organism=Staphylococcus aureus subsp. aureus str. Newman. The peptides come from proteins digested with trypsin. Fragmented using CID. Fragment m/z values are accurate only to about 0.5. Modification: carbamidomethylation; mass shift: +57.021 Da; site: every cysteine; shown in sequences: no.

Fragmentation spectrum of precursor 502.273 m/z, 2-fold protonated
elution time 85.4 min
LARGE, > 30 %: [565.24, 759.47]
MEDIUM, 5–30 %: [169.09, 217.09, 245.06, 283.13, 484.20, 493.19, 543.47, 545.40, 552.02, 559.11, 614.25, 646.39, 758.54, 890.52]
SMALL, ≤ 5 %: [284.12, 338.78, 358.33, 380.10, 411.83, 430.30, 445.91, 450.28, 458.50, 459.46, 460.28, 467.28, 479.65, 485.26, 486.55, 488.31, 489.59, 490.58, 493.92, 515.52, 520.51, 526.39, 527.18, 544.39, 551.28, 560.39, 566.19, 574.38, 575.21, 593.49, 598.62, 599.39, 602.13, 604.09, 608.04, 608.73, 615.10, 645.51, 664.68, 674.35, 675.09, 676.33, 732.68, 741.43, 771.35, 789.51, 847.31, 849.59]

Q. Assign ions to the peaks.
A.
- a2, 217.09
- b2, 245.06
- y2, 283.13
- b3, 358.33
- y3, 430.30
- b4, 459.46
- b4 iso1, 460.28
- precursor-H2O++, 493.19
- y4, 545.40
- y5, 646.39
- y6-H2O, 741.43
- y6, 759.47
- b7, 849.59
- y7, 890.52

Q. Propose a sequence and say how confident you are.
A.
1) LMLTDFQK[+8.0142], very strong, 99%

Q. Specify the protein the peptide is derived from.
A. Uncharacterized protein (NWMN_0206, A0A0H3KAA8), residues 101 to 108.